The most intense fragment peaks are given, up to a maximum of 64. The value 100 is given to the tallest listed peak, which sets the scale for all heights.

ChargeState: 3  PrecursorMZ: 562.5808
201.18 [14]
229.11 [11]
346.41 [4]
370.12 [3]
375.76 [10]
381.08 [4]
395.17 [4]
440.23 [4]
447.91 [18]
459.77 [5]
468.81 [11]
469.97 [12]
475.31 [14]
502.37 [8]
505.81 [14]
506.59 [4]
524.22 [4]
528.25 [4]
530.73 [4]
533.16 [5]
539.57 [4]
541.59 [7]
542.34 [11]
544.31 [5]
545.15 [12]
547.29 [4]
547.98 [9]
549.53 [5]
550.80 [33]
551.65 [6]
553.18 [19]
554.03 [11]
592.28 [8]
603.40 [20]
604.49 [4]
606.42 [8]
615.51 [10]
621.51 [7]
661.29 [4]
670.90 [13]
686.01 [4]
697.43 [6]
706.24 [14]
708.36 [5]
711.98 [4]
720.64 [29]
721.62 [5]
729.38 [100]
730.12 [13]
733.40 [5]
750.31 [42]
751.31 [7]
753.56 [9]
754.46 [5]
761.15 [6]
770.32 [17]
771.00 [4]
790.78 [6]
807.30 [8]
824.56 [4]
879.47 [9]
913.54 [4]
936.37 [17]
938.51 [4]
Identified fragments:
201.18: a2
229.11: b2
375.76: y6^2
440.23: y7^2
468.81: b8^2
475.31: y4
542.34: b9^2
547.98: y9^2
592.28: b5
603.40: y5
604.49: y5 isotope
606.42: b10^2
621.51: y10^2
661.29: b6-18
670.90: b11^2
686.01: y11^2
706.24: b12^2
729.38: y12^2
733.40: y6-17
750.31: y6
751.31: y6 isotope
770.32: b13^2
807.30: b7
879.47: y7
936.37: b8
Proposed sequence: DISEM[Oxidation]SQEFQEAQK, probability 0.99
Molecular formula: C69H108N18O29S
Precursor error: -2.6 ppm
Matched intensity: 54%
Bond coverage: 11 of 13
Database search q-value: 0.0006

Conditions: The sample material stems from Magallana gigas. Recorded for this sample: material: gill mitochondria. The peptides result from digestion with trypsin. Fragmentation by CID. Fragment masses are of low resolution, good to about 0.5 m/z.